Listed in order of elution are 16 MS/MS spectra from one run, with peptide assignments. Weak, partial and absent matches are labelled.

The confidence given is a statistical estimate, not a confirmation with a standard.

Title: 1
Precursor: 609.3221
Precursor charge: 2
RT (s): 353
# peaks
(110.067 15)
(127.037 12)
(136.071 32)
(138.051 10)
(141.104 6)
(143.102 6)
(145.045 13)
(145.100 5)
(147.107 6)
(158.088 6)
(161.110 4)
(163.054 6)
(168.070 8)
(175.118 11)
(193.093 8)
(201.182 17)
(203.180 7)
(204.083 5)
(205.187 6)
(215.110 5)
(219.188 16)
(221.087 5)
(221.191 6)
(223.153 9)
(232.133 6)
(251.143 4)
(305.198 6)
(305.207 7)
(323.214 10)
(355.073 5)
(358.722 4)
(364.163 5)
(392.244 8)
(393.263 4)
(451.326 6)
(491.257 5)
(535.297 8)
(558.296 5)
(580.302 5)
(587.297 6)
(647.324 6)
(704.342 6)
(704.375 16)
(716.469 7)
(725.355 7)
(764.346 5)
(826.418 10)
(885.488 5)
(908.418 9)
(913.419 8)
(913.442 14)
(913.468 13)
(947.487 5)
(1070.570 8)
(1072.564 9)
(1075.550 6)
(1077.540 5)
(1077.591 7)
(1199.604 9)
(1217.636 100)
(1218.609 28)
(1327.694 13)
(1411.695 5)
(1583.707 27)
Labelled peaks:
  175.118 y1
  491.257 y5
  725.355 y7
  392.244 b1
  1217.636 p
Ranking:
1. (+304.21)-STSFTGTGR, probable, 90%

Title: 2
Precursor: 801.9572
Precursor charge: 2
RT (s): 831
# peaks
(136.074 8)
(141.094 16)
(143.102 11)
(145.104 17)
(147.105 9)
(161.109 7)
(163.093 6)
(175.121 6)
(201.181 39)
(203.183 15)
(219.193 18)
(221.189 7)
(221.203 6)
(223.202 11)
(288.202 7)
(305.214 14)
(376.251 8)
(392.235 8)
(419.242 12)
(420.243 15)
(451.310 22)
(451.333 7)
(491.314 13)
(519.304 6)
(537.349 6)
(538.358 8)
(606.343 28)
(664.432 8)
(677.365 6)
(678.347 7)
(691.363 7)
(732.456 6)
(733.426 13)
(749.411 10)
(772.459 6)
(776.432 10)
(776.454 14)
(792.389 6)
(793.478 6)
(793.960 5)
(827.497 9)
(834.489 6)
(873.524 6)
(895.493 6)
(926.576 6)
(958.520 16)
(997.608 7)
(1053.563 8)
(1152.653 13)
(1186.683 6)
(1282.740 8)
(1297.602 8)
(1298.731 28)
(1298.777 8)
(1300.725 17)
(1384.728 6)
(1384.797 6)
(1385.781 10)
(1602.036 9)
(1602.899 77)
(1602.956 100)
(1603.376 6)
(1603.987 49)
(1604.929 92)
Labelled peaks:
  451.310 y1
  664.432 y3
  827.497 y4
  926.576 y5
  997.608 y6
  491.314 b2
  606.343 b3
  677.365 b4
  776.454 b5
  1053.563 b7
  136.074 Y immonium
  305.214 cleaved tag
Ranking:
1. (+304.21)-SVDAVYNVK(+304.21), probable, 90%

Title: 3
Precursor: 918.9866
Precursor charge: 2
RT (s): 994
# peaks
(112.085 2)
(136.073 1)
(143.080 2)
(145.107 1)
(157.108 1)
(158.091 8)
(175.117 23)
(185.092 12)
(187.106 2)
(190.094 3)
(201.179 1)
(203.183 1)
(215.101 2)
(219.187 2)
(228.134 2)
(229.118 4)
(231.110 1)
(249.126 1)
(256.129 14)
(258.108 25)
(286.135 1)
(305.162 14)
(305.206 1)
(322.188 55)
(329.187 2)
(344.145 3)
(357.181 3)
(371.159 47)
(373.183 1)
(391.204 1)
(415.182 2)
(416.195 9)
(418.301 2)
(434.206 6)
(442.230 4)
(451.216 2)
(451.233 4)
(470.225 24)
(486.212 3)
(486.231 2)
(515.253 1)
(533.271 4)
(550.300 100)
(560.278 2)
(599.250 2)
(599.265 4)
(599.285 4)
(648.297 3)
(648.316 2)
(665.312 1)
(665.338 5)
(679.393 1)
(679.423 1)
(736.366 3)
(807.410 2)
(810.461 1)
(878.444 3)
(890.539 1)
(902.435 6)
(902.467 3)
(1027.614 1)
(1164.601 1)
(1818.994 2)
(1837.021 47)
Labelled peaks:
  679.393 y4
  418.301 b1
  1837.021 p
Ranking:
1. (+304.21)-IEETLHMGGNK(+304.21), uncertain, 60%
2. (+304.21)-RQEGSPPRPHESR, outside chance, 10%
Another sequence also explains some of the peaks.

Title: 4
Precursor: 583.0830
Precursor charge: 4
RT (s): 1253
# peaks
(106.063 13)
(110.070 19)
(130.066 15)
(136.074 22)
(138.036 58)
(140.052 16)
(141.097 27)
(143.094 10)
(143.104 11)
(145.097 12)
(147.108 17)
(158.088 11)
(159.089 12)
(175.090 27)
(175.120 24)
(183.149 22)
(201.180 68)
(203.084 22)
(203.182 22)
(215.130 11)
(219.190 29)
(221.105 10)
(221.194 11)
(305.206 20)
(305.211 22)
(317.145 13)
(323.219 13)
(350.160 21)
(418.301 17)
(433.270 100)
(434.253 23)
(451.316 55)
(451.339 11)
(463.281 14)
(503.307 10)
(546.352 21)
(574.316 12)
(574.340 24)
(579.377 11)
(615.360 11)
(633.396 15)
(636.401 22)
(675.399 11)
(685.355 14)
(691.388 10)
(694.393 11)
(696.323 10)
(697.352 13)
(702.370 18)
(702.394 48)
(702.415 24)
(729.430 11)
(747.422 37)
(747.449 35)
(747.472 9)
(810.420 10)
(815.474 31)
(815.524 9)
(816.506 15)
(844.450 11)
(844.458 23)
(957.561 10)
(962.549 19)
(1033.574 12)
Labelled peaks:
  451.316 y1
  433.270 b2
  546.352 b3
  675.399 b4
  110.070 H immonium
  305.211 cleaved tag
Ranking:
1. (+304.21)-GALETLVSALTPINHGK(+304.21), uncertain, 50%

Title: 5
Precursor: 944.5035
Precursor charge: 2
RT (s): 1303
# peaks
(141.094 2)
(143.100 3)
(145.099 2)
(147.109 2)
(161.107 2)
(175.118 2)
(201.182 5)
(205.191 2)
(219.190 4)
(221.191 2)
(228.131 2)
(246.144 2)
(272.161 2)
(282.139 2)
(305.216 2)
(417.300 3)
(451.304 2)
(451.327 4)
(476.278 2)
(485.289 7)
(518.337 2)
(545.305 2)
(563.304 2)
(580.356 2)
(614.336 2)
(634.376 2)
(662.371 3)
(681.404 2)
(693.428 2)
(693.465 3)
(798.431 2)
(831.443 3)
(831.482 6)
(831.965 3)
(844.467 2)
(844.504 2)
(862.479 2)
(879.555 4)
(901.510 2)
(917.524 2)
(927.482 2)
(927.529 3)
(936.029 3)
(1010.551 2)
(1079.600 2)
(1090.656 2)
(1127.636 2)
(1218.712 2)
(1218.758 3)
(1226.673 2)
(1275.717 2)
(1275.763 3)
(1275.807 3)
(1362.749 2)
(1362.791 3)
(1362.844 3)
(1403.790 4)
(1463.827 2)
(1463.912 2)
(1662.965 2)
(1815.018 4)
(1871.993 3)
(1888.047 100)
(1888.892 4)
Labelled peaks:
  175.118 y1
  485.289 y4
  614.336 y5
  927.482 y8
  1226.673 y11
  476.278 b2
  563.304 b3
  662.371 b4
  862.479 b6
  1403.790 b11
  545.305 b3-H2O
  844.467 b6-H2O
  634.376 a4
  936.029 p-NH3 2+
  1888.047 p
Ranking:
1. (+304.21)-GNSVVTVEALEPVNR, probable, 90%

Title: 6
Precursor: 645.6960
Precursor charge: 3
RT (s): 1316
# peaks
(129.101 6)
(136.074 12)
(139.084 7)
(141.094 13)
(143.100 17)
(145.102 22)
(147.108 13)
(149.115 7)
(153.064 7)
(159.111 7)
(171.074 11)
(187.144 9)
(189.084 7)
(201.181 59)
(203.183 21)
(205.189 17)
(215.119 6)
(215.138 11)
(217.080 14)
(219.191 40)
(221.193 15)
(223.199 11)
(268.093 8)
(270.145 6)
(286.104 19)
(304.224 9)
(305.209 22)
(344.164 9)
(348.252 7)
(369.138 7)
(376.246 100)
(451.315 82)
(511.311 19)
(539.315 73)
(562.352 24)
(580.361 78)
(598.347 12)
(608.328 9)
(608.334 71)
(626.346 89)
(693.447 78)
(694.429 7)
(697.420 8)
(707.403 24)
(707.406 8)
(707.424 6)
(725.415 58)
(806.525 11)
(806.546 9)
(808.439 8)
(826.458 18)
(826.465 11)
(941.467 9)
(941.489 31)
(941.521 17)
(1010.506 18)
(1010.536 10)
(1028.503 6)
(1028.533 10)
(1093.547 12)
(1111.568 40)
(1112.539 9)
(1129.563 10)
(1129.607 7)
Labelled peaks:
  451.315 y1
  580.361 y2
  693.447 y3
  806.525 y4
  376.246 b1
  539.315 b2
  626.346 b3
  725.415 b4
  826.458 b5
  941.489 b6
  1028.533 b7
  1129.563 b8
  562.352 y2-H2O
  608.334 b3-H2O
  707.403 b4-H2O
  808.439 b5-H2O
  1010.506 b7-H2O
  1111.568 b8-H2O
  348.252 a1
  511.311 a2
  598.347 a3
  697.420 a4
  187.144 int(TI-CO)
  215.138 int(TI)
  217.080 int(TD)
  136.074 Y immonium
Ranking:
1. (+304.21)-AYSVTDSTILEK(+304.21), secure, 99%

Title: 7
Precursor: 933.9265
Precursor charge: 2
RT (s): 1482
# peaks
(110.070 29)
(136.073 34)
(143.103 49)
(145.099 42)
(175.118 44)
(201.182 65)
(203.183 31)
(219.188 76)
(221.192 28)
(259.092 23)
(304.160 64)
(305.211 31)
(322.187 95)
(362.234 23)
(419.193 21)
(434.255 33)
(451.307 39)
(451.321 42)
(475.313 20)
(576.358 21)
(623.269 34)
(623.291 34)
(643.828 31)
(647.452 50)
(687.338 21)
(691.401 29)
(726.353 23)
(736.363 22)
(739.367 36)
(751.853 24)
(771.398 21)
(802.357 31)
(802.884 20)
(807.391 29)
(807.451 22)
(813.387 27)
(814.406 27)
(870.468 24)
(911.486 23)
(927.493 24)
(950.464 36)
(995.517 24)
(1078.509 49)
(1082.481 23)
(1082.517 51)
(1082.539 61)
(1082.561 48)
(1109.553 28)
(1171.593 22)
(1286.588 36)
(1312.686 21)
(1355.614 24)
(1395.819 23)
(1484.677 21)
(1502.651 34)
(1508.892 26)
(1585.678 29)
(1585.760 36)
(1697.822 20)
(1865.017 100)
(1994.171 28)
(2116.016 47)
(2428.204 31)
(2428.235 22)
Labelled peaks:
  175.118 y1
  322.187 y2
  739.367 b4
  136.073 Y immonium
  305.211 cleaved tag
Ranking:
1. (+304.21)-SMTDATELNYDFR, probable, 90%

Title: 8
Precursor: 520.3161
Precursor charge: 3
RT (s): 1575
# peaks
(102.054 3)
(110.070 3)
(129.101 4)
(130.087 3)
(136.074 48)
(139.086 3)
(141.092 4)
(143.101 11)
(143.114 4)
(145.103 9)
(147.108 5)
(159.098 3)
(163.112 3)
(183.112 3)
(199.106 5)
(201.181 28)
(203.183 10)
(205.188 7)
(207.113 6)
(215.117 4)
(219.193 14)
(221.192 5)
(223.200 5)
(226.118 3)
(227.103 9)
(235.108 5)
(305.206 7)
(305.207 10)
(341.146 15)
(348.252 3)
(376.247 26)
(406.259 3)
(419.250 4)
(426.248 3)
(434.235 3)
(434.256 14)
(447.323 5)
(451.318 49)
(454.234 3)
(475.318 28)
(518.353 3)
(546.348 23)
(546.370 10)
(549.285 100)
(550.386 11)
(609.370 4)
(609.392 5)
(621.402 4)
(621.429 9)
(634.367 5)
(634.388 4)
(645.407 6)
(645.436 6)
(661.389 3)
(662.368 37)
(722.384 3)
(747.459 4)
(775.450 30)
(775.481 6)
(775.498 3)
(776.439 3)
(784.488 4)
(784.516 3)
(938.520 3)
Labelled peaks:
  451.318 y1
  550.386 y2
  621.429 y3
  784.488 y4
  434.256 b1
  549.285 b2
  662.368 b3
  775.450 b4
  938.520 b5
  406.259 a1
  634.367 a3
  747.459 a4
  207.113 int(YA-CO)
  235.108 int(YA)
  102.054 E immonium
  136.074 Y immonium
Ranking:
1. (+304.21)-EDILYAVK(+304.21), secure, 99%

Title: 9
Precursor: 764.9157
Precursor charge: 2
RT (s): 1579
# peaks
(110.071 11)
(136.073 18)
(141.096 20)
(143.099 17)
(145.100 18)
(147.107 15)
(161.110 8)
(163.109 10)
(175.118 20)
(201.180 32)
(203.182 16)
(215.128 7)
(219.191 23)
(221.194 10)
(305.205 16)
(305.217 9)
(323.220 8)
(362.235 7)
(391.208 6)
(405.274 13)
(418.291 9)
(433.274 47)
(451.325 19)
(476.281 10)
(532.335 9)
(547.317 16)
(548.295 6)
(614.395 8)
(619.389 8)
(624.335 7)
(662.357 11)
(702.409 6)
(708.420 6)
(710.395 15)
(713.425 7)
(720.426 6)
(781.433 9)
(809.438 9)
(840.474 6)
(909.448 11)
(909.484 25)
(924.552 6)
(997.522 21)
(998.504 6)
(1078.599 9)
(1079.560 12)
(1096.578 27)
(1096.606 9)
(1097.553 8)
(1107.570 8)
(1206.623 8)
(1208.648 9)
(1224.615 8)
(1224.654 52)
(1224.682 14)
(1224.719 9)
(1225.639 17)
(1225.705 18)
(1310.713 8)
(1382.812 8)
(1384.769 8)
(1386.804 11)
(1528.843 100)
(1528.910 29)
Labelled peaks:
  175.118 y1
  662.357 y6
  809.438 y7
  997.522 y9
  1096.578 y10
  433.274 b1
  532.335 b2
  720.426 b4
  1079.560 y10-NH3
  702.409 b4-H2O
  405.274 a1
  1528.843 p
Ranking:
1. (+304.21)-QVSTFGLSMVR, secure, 99%

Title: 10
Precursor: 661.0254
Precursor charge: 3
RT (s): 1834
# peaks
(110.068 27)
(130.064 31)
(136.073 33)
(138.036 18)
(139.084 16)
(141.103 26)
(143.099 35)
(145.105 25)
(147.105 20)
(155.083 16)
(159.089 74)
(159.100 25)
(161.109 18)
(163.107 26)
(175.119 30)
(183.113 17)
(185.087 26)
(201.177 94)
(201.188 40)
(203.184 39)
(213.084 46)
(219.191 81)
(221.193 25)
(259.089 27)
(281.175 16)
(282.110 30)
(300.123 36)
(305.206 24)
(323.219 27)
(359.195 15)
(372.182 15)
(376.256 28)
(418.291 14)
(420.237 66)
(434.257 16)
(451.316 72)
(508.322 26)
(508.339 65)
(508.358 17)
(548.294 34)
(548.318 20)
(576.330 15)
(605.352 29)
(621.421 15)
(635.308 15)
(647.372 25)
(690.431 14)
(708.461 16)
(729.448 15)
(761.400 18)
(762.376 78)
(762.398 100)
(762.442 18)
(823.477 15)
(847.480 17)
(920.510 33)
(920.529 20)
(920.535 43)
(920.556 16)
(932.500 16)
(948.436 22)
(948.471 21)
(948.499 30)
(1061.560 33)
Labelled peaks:
  451.316 y1
  508.339 y2
  621.421 y3
  708.461 y4
  823.477 y5
  920.535 y6
  420.237 b1
  548.294 b2
  647.372 b3
  762.398 b4
  948.471 b5
  1061.560 b6
Ranking:
1. (+304.21)-DQVDWLPDSIGK(+304.21), secure, 99%

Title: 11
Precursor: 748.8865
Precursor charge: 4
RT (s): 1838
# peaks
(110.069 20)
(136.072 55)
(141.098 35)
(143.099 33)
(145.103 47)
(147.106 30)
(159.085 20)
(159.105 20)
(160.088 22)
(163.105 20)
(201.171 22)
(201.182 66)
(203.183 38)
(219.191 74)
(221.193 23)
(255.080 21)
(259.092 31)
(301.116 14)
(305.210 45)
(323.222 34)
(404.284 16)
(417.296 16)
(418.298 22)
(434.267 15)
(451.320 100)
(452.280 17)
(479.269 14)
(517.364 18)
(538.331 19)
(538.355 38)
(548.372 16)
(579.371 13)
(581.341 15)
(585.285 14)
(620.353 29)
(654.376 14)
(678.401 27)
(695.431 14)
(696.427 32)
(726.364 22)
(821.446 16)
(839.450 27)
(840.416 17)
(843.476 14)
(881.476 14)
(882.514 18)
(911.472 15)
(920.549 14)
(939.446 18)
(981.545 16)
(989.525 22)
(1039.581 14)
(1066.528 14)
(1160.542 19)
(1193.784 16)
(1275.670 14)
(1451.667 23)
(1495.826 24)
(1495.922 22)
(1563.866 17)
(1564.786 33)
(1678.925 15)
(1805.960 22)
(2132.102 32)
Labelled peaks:
  451.320 y1
  538.355 y2
  696.427 y4
  843.476 y5
  452.280 b1
  939.446 b5
  726.364 b9 2+
  1564.786 b10
  839.450 b11 2+
  1805.960 b12
  678.401 y4-H2O
  2132.102 b16-H2O
  1066.528 b16-H2O 2+
  301.116 int(QGD)
Ranking:
1. (+304.21)-FEQDDERNLILQGDATFSASK(+304.21), secure, 99%

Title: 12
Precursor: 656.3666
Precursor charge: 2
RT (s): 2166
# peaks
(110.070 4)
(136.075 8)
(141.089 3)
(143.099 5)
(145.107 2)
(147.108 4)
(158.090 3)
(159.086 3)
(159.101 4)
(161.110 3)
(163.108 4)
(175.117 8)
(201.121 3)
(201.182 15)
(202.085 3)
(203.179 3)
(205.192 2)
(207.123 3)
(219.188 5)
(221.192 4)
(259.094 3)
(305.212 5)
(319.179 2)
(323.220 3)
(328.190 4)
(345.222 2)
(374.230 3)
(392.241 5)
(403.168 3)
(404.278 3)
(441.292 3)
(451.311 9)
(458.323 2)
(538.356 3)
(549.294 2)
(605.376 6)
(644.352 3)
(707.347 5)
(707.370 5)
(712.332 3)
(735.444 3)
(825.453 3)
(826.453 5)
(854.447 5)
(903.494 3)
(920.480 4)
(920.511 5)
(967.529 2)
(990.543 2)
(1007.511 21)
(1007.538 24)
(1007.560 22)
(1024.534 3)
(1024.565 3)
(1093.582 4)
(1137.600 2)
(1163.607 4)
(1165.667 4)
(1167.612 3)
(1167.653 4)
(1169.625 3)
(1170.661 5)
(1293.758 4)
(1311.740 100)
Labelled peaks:
  175.117 y1
  345.222 y3
  605.376 y5
  920.511 y7
  392.241 b1
  707.370 b3
  854.447 b4
  967.529 b5
  1024.534 b6
  158.090 y1-NH3
  1311.740 p
  305.212 cleaved tag
Ranking:
1. (+304.21)-SWEFLGLR, probable, 90%

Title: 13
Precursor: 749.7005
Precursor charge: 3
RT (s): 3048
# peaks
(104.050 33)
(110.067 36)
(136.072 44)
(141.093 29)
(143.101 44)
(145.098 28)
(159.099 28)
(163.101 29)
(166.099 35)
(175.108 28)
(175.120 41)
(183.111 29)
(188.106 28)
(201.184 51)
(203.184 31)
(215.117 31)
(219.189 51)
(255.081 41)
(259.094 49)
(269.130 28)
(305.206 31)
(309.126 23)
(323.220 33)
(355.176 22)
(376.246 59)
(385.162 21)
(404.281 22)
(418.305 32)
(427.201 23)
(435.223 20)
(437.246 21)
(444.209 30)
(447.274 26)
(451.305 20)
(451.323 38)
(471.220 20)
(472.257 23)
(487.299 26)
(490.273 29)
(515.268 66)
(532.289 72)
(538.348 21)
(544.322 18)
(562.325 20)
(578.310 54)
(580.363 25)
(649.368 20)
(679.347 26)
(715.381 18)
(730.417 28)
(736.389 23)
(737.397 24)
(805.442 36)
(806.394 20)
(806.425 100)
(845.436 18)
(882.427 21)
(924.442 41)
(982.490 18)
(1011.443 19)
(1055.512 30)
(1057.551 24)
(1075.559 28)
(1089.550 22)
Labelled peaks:
  175.120 y1
  532.289 y4
  736.389 y6
  924.442 y8
  376.246 b1
  578.310 b3
  806.425 b5
  515.268 y4-NH3
  1075.559 b8-H2O
  104.050 M immonium
Ranking:
1. (+304.21)-ASDLDISSVMGMGFPPYR, probable, 90%

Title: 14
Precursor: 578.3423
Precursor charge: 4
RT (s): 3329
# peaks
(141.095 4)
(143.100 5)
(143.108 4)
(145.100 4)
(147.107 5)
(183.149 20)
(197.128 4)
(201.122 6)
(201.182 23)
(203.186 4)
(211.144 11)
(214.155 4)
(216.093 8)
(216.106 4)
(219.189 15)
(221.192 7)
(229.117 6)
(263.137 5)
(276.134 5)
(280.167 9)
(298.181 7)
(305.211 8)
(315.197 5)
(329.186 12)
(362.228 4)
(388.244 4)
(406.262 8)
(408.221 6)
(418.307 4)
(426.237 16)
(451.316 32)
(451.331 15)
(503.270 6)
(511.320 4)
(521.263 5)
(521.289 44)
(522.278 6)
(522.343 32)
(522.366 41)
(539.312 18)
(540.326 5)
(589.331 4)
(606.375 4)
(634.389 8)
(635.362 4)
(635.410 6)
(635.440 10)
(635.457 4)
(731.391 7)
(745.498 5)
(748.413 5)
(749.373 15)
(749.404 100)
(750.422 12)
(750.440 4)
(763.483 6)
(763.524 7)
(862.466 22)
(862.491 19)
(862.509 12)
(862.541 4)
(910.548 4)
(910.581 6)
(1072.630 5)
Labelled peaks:
  451.316 y1
  522.366 y2
  635.440 y3
  763.483 y4
  910.581 y5
  406.262 b1
  521.289 b2
  749.404 b4
  862.491 b5
  1072.630 b7
  503.270 b2-H2O
  731.391 b4-H2O
  606.375 a3
  183.149 int(LP-CO)
  201.122 int(IS)
  211.144 int(LP)
  229.117 int(DL)
  276.134 int(FQ)
  329.186 int(ISQ)
  426.237 int(PISQ)
Ranking:
1. (+304.21)-TDLDLPISQLFQIAK(+304.21), secure, 99%

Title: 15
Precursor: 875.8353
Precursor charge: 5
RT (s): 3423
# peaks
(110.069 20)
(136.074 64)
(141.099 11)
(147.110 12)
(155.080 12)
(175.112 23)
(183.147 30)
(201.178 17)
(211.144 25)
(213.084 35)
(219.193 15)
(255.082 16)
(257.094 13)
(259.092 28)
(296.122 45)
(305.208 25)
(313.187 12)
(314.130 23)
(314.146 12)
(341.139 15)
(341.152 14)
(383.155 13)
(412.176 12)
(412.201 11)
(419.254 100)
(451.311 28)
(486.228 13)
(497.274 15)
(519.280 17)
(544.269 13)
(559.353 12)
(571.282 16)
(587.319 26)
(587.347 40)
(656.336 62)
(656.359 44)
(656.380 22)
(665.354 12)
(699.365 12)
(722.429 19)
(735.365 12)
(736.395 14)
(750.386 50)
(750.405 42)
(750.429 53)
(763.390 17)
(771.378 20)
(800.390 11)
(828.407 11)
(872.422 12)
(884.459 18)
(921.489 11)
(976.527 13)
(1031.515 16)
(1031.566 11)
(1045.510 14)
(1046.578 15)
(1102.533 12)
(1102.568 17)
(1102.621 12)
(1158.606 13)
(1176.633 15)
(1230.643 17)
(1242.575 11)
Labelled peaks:
  519.280 y5
  656.359 y6
  771.378 y7
  884.459 y8
  1031.515 y9
  1102.568 y10
  1230.643 y11
  419.254 b1
  587.347 b3
  750.405 b4
  1176.633 b8
  699.365 y13-NH3 2+
  763.390 y14-NH3 2+
  1045.510 b7-H2O
  1158.606 b8-H2O
  559.353 a3
  313.187 int(QAL)
  110.069 H immonium
  136.074 Y immonium
Ranking:
1. (+304.21)-NPAYPDTLYVAPLIGPDTVSTMPDQALQAFIDHGTVSR, probable, 90%

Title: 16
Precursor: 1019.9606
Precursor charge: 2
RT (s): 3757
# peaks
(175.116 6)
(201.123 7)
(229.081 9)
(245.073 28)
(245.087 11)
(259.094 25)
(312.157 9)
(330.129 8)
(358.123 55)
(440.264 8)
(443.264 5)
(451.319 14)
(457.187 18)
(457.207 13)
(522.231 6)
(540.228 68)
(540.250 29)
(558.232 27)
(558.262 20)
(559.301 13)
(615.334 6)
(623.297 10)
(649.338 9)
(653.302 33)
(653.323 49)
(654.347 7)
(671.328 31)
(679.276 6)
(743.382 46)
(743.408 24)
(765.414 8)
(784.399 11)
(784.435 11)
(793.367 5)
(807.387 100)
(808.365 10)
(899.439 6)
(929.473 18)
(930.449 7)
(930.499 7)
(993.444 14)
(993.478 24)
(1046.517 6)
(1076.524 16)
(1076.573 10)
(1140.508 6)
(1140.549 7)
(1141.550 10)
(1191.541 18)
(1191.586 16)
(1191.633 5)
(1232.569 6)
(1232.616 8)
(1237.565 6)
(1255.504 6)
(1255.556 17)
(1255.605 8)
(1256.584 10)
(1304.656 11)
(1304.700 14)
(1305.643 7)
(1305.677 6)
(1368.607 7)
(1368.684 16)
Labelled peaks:
  175.116 y1
  623.297 y5
  807.387 y7
  993.444 y8
  1140.549 y9
  1255.556 y10
  229.081 b2
  358.123 b3
  457.187 b4
  558.232 b5
  671.328 b6
  784.399 b7
  899.439 b8
  1046.517 b9
  1232.569 b10
  743.382 y7-CH4SO
  1076.524 y9-CH4SO
  1237.565 y10-H2O
  540.228 b5-H2O
  653.323 b6-H2O
  330.129 a3
  201.123 int(VT)
Ranking:
1. (+42.01)-ADEVTLLDFWPSPFGM(+15.99)R, secure, 99%

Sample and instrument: Taxon: Arachis hypogaea. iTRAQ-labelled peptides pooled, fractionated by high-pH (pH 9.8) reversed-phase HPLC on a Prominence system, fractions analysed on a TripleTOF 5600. Proteolysis was carried out with trypsin. What were the spectra measured on? TripleTOF 5600.